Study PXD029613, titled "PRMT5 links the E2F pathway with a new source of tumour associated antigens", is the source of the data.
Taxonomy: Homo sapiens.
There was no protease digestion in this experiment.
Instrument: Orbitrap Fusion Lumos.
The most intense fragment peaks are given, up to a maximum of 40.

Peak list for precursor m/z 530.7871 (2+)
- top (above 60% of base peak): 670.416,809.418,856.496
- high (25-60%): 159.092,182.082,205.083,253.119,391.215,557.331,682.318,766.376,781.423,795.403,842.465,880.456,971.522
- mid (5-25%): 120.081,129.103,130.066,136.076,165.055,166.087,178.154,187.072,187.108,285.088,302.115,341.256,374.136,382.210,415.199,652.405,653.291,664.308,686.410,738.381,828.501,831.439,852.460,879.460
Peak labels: 205.08 y2 | 341.26 b3 | 557.33 b5 | 670.42 b6 | 856.50 b7 | 971.52 b8 | 187.07 y2-H2O | 652.41 b6-H2O | 828.50 a7 | 415.20 int(LWD) | 159.09 immonium W
Sequence: KLVSELWDA (0.99)
Molecular formula: C49H77N11O15 | Precursor error: -0.4 ppm | Intensity explained: 35% | Cleavages seen: 5 of 8 | Precursor neutral mass: 1059.560 Da | Order taken from the database: K1-V3, S4-E5